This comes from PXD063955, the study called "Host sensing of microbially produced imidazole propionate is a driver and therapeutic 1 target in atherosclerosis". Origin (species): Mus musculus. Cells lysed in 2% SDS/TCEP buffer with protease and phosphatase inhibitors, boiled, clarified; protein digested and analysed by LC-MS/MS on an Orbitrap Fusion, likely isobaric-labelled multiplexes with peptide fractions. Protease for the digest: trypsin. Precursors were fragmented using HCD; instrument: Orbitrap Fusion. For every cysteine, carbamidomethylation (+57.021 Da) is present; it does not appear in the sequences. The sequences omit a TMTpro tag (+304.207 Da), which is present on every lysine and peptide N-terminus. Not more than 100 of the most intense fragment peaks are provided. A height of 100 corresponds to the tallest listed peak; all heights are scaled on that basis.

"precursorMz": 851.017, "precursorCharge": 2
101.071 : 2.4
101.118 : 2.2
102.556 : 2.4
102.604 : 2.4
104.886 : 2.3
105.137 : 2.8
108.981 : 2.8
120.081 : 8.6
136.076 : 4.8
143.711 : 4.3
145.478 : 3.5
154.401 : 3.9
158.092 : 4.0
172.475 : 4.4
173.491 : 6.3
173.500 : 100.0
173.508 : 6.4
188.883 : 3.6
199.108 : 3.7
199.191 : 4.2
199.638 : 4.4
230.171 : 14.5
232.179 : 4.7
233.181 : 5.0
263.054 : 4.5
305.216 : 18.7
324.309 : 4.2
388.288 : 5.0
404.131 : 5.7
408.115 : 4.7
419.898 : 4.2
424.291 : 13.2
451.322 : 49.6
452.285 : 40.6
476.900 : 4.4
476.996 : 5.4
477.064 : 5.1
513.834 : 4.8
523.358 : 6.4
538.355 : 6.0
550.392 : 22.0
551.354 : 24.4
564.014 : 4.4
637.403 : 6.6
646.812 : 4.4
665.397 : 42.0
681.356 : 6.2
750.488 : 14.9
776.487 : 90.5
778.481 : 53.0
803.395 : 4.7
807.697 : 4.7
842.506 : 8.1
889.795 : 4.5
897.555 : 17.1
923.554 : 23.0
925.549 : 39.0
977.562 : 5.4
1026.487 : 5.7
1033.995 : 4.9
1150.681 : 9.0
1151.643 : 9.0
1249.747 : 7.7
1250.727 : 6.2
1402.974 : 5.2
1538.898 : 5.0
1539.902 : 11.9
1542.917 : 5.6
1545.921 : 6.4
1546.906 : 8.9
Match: FVNLFPEVK (firm, 99%)
Molecular formula: C70[13C]14H131N13[15N]4O19 | Calculated monoisotopic mass: 1700.0158 Da | Matched intensity: 60% | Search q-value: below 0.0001 | Observed mass: 1700.019 Da | Order not fixed by the main ion series: P6-E7
Peak annotations: 120.08 [immonium F] | 305.22 [whole tag] | 424.29 [a1] | 451.32 [y1] | 452.29 [b1] | 523.36 [a2] | 550.39 [y2] | 551.35 [b2] | 637.40 [a3] | 665.40 [b3] | 750.49 [a4] | 776.49 [y4] | 778.48 [b4] | 842.51 [precursor-NH3^2] | 897.56 [a5] | 923.55 [y5] | 925.55 [b5] | 1150.68 [y7] | 1151.64 [b7] | 1249.75 [y8]